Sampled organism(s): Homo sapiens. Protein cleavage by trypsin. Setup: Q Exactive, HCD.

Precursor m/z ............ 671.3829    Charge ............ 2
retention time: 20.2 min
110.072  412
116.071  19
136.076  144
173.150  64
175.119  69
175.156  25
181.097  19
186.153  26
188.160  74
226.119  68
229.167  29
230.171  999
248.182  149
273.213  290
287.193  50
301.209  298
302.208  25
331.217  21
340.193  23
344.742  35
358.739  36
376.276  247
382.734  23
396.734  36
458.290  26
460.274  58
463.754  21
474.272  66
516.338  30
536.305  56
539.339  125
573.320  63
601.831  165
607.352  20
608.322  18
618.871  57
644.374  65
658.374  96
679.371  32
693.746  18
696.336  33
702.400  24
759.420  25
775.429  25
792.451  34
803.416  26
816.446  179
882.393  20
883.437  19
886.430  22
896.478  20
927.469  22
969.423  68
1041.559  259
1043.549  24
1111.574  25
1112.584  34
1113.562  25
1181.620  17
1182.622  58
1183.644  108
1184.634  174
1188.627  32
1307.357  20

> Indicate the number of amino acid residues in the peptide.
8 residues in total.

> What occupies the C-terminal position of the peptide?
Lysine (K).

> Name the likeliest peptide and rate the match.
[TMT6plex]-APQGGYYK[TMT6plex]
Assignment confidence: 0.99

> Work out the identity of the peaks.
| m/z | ion |
|---|---|
| 136.08 | imm Y |
| 230.17 | tag ion |
| 273.21 | a1 |
| 301.21 | b1 |
| 376.28 | y1 |
| 539.34 | y2 |
| 702.40 | y3 |
| 759.42 | y4 |
| 775.43 | a6 |
| 803.42 | b6 |
| 816.45 | y5 |
| 927.47 | y6-NH3 |
| 1041.56 | y7 |